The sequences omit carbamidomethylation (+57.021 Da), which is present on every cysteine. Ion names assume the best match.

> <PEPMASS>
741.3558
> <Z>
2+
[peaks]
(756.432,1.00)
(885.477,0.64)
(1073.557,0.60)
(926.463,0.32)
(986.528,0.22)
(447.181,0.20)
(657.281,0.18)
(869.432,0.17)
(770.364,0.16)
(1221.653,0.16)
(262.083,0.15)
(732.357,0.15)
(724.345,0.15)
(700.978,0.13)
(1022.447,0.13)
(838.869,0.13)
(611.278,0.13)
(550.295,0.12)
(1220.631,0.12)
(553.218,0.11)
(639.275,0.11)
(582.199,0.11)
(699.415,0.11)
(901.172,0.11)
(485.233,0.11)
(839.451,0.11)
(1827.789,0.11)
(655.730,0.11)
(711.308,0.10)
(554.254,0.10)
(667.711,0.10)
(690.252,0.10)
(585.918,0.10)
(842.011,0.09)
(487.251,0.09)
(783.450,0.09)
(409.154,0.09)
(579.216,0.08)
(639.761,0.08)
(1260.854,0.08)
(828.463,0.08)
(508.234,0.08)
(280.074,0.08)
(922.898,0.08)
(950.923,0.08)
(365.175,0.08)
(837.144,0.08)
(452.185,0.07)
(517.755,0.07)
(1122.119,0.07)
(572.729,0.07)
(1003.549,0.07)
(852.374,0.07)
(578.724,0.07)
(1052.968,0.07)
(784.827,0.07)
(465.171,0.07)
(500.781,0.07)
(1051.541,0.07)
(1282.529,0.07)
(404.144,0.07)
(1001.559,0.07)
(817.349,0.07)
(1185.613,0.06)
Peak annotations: 699.415 (y6), 756.432 (y7 +G), 885.477 (y8 +E), 986.528 (y9 +T), 1073.557 (y10 +S), 1220.631 (y11 +F), 262.083 (b2 +TC), 409.154 (b3 +F), 579.216 (b5-H2O), 732.357 (p-H2O^2)
Candidates, best first:
#1 TCFSTEGPNLVTR 0.99
Mass error: -0.7 ppm; Cleavages seen: 6 of 12; Protein's organism: Mus musculus; Stretches of unproven order: T1-C2, P8-R13

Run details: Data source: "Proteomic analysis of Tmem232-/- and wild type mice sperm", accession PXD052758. Sample origin: Mus musculus. Experimental condition: material: sperm from caudal epididymis; time: 8 weeks old; multiplexed genotypes: Tmem232 knockout and wild type. Protease used: trypsin. Instrument for these spectra: timsTOF Pro. The peak lists were processed by MaxQuant, which moves fragments of known charge to their 1+ m/z.